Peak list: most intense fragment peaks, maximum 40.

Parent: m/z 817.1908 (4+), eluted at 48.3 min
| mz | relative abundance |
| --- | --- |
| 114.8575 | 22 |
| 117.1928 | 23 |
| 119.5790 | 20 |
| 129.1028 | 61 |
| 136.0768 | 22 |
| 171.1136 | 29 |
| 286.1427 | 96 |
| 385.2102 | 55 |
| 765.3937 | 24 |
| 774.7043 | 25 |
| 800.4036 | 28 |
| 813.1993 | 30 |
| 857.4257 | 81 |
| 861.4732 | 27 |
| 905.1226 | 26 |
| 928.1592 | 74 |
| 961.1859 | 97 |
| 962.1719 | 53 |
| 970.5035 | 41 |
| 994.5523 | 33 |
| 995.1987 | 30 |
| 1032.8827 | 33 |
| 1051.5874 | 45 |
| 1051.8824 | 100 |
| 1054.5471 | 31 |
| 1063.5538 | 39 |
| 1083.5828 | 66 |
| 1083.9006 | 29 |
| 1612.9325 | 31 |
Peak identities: 800.40 [y7]; 857.43 [y8]; 970.50 [y9]; 1083.58 [y10]; 861.47 [y23+++]; 928.16 [y25+++]; 961.19 [y26+++]; 171.11 [b2]; 286.14 [b3]; 385.21 [b4]; 129.10 [y1-H2O]; 1054.55 [y19-NH3++]; 136.08 [imm(Y)]
Leading candidate: IGDVVAEDLTKEQVIDLSEKLIGYYAANAK
P(correct): 0.90
Precursor error: +6.5 ppm
Intensity explained: 56%
Bond coverage: 9 of 29
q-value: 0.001
Stretches of unproven order: I1-G2, A6-E7, D8-K20, Y24-K30

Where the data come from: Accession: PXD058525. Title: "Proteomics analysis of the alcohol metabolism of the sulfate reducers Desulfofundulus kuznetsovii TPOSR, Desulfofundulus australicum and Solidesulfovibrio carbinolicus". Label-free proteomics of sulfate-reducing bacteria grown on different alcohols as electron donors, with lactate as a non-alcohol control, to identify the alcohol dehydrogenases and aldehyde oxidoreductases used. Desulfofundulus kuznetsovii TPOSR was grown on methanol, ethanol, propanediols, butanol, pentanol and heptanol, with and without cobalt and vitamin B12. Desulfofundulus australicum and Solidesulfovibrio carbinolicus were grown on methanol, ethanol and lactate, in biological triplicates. The sample: material: cells; genotype: wild type; treatment: electron donor: ethanol; dose: 20 mM; medium: sulfate basal medium with cobalt and vitamin B12; time: mid-exponential phase. Digestion enzyme: trypsin. Fragmentation: HCD; instrument: Orbitrap Exploris 480.